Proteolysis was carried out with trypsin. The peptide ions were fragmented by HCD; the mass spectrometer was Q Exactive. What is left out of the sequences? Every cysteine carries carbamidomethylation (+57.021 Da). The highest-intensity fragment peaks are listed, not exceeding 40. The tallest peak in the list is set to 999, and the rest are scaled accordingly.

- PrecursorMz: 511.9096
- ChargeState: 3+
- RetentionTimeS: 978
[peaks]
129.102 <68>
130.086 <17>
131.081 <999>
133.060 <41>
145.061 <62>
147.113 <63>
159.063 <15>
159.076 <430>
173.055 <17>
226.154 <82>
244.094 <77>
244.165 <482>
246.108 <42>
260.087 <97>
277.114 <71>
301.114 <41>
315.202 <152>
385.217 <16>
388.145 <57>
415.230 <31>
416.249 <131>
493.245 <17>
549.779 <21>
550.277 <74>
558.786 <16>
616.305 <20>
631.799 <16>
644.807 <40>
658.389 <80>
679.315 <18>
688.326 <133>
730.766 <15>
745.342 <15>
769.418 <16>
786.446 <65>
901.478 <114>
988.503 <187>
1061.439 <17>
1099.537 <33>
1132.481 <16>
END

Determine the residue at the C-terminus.
K = lysine.

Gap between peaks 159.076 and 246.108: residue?
gap=87.032; residue=serine (S); residue mass=87.032

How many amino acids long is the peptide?
Length: 14 residues.

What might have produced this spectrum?
1. SASGDQSDQK[+114.0429]TAPK [99%]

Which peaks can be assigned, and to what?
147.113 [y1+]; 244.165 [y2+]; 315.202 [y3+]; 416.249 [y4+]; 658.389 [y5+]; 786.446 [y6+]; 901.478 [y7+]; 988.503 [y8+]; 558.786 [y9++]; 616.305 [y10++]; 644.807 [y11++]; 688.326 [y12++]; 159.076 [b2+]; 246.108 [b3+]; 129.102 [y1-H2O+]; 130.086 [y1-NH3+]; 226.154 [y2-H2O+]; 769.418 [y6-NH3+]; 385.217 [y6-NH3++]; 1099.537 [y9-NH3+]; 549.779 [y9-H2O++]; 550.277 [y9-NH3++]; 679.315 [y12-H2O++]; 131.081 [a2+]; 145.061 [SG internal]; 173.055 [GD internal]; 244.094 [DQ internal]; 260.087 [SGD internal]; 301.114 [GDQ internal]; 388.145 [SGDQ internal]; 415.230 [K[+114.0429]TA internal]

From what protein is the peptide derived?
Prolyl 4-hydroxylase subunit alpha-1 (P4ha1, Q60715), residues 261 to 274.